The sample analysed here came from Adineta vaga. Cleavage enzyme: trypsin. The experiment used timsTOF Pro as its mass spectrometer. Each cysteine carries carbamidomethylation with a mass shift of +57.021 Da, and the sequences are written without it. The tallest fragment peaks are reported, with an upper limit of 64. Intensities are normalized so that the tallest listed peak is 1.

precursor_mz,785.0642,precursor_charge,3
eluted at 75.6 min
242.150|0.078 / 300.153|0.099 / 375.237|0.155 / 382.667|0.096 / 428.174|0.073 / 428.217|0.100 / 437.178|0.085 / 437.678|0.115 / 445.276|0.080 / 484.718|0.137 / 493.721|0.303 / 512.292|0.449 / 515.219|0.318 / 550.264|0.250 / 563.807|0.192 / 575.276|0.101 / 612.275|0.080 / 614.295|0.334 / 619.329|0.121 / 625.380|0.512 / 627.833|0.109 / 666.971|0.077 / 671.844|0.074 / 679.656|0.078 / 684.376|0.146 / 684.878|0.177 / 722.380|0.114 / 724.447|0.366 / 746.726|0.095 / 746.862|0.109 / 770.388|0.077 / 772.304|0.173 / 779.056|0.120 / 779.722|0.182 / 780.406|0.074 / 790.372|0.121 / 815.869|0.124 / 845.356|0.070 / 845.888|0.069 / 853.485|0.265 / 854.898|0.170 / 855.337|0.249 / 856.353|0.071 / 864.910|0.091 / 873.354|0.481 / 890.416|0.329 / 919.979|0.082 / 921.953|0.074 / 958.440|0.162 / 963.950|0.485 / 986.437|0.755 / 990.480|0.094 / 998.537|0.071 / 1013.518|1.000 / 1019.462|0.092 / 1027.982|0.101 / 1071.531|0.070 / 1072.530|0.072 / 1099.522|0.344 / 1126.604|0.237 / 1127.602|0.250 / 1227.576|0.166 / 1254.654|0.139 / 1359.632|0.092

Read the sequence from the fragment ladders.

In neutral form, the 3+ precursor at m/z 785.0642 has a mass of 2352.171 Da.

Here is the y series, read from the C-terminus and starting from water plus a proton (19.018):
y(n) 375.237: +356.219 = an open gap
y(n) 512.292: +137.055 = H
y(n) 625.380: +113.088 = L/I
y(n) 724.447: +99.067 = V
y(n) 853.485: +129.038 = E
y(n) 1013.518: +160.033 = C(+57.02)
y(n) 1126.604: +113.086 = L/I
y(n) 1254.654: +128.050 = Q
From the last y ion to the intact peptide (MH+): 1098.52 = an open gap

b series, N-terminal residue first, counted from a proton (1.007):
b(n) 515.219: +514.212 = an open gap
b(n) 612.275: +97.056 = P
b(n) 772.304: +160.029 = C(+57.02)
b(n) 873.354: +101.050 = T
b(n) 986.437: +113.083 = L/I
b(n) 1099.522: +113.085 = L/I
b(n) 1227.576: +128.054 = Q

That gives [gap 514.212]PCTLLQLCEVLH[gap 356.219]; these steps do not settle the rest. Any L could be I.

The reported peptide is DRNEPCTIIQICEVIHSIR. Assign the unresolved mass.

514.212: DRNE, 514.214 by calculation
356.219: SIR, 356.217 by calculation
The whole peptide comes to 2352.168 Da, against 2352.171 measured.

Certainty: 99%
Assigned peaks: y3 (375.237) | y4 (512.292) | y5 (625.380) | y6 (724.447) | y7 (853.485) | y8 (1013.518) | y9 (1126.604) | y9(2+) (563.807) | y10 (1254.654) | y10(2+) (627.833) | y11(2+) (684.376) | y15(2+) (919.979) | y18(3+) (746.726) | b4 (515.219) | b5 (612.275) | b6 (772.304) | b7 (873.354) | b7(2+) (437.178) | b8 (986.437) | b8(2+) (493.721) | b9 (1099.522) | b9(2+) (550.264) | b10 (1227.576) | b10(2+) (614.295) | b14(2+) (864.910) | y10-NH3(2+) (619.329) | b7-H2O (855.337) | b7-H2O(2+) (428.174) | b8-H2O(2+) (484.718) | a7 (845.356) | a8 (958.440) | a9 (1071.531) | parent-H2O(3+) (779.056) | IQ internal (242.150) | y11(2+) isotope (684.878) | a9 isotope (1072.530) | y9 isotope (1127.602)